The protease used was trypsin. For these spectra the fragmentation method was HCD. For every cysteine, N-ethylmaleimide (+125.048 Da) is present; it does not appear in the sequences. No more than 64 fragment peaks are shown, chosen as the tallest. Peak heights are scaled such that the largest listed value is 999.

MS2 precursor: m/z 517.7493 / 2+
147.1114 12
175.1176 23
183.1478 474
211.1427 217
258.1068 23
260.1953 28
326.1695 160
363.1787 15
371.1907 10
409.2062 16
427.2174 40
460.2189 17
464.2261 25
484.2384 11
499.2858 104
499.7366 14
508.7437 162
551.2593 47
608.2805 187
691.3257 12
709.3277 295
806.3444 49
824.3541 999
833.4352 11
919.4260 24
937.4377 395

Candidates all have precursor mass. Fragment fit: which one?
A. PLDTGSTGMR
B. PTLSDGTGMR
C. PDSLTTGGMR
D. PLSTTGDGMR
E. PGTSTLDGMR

Choice A, PLDTGSTGMR. Matched ions (b and y): 12 for A, 4 for B, 3 for C, 5 for D and 3 for E.

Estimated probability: 99%
Marked peaks:
  175.1176 y1+
  183.1478 a2+
  211.1427 b2+
  326.1695 b3+
  363.1787 y3+
  409.2062 b4-H2O+
  427.2174 b4+
  460.2189 y9-H2O++
  464.2261 y4+
  484.2384 b5+
  508.7437 precursor-H2O++
  551.2593 y5+
  608.2805 y6+
  709.3277 y7+
  806.3444 y8-H2O+
  824.3541 y8+
  919.4260 y9-H2O+
  937.4377 y9+